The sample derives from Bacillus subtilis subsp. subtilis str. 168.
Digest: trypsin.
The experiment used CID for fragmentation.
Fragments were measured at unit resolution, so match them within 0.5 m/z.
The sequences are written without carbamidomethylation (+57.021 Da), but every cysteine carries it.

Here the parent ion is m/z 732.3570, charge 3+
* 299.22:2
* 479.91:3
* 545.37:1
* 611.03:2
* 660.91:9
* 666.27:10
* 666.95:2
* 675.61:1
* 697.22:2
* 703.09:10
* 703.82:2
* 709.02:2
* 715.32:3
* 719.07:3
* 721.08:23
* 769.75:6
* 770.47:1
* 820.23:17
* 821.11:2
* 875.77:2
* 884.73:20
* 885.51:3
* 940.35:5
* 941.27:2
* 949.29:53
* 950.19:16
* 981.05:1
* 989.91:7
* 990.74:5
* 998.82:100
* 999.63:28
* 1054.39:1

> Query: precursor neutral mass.
Neutral mass = 3 × (m/z − 1.00728) = 2194.049 Da.

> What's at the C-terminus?
Arginine (R)

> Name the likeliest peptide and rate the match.
AQVEETTSEFDREKLQER, confident, 99%

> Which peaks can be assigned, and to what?
299.22 → b3
666.27 → y16+++ or y10-H2O++
703.09 → y17-H2O+++ or y17-NH3+++
709.02 → y17+++
719.07 → y11++
769.75 → y12++
820.23 → y13++
884.73 → y14++
949.29 → y15++
998.82 → y16++